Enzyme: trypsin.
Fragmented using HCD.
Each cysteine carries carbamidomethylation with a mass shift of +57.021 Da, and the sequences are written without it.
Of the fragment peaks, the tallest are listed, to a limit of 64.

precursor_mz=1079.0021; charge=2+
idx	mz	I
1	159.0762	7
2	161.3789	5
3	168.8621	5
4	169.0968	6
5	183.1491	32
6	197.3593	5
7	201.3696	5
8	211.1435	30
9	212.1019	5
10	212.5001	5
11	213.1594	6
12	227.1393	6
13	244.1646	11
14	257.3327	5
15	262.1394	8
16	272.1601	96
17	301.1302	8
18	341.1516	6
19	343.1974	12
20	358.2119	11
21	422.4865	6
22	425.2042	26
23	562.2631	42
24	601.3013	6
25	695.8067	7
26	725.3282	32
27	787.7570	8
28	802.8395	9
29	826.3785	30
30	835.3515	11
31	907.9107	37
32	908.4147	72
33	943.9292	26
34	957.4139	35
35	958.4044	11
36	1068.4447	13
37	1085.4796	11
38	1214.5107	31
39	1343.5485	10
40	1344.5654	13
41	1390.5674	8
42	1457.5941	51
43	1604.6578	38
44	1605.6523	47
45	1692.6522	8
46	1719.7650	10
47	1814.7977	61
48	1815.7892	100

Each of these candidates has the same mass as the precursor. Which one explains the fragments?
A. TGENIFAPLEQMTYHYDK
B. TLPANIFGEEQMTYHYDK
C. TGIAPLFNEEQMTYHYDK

Selected: C, TGIAPLFNEEQMTYHYDK. Compare the matched b and y ions: 9 for A, 9 for B and 17 for C.

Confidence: secure
Explained peaks:
1815.7892,y14+ isotope
272.1601,b3+
908.4147,y14++ isotope
1814.7977,y14+
1457.5941,y11+
1605.6523,y12+ isotope
562.2631,y4+
1604.6578,y12+
907.9107,y14++
957.4139,y7+
725.3282,y5+
183.1491,PL-CO internal
1214.5107,y9+
826.3785,y6+
211.1435,PL internal
425.2042,y3+
1068.4447,y8-NH3+
343.1974,b4+
244.1646,a3+
1085.4796,y8+
358.2119,PLF internal
1343.5485,y10+
802.8395,y12++
262.1394,y2+
301.1302,YH internal
159.0762,b2+
601.3013,PLFNE internal
169.0968,AP internal